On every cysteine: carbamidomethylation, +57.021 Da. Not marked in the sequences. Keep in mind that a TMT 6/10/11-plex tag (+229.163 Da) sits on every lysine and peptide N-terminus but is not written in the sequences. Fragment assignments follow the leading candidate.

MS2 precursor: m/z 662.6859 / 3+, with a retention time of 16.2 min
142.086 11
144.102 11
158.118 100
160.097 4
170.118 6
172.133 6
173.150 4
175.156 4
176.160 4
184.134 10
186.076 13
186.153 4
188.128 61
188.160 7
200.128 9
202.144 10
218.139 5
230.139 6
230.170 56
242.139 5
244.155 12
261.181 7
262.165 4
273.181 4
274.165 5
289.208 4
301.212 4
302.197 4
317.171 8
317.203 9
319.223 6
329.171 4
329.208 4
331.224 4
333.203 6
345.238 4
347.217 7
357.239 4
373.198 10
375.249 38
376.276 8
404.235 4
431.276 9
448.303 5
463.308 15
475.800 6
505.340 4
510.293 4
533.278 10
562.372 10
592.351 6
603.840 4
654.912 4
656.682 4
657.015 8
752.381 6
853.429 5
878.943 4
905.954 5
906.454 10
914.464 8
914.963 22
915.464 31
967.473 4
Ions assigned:
mz,ion
230.170,whole tag
289.208,a1
317.203,b1
376.276,y1
404.235,b2
463.308,y2
510.293,b5^2
533.278,b3
592.351,y3
656.682,p-18^3
657.015,p-17^3
752.381,y4
853.429,y5
967.473,y6
Putative IDs:
  SSEEKNTCESK | 0.90
Chemical formula: C73[13C]12H143N18[15N]3O30S
Matched intensity: 21%
Bonds covered: 9 of 10
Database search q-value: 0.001
Residues whose order the peaks leave open: E4-K5

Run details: Species of origin: Mus musculus. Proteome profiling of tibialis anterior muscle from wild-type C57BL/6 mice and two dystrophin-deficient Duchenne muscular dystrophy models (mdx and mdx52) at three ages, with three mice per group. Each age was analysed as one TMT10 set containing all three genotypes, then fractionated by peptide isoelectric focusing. Experimental condition: strain: C57BL/6 background; material: tibialis anterior muscle; health: mixed: healthy and Duchenne muscular dystrophy models; time: 16 weeks of age; multiplexed genotypes: wild type, mdx, mdx52 (3 mice each); fraction: IEF fraction 67. The protease here was trypsin. Tandem mass spectra were obtained on Q Exactive by means of HCD fragmentation.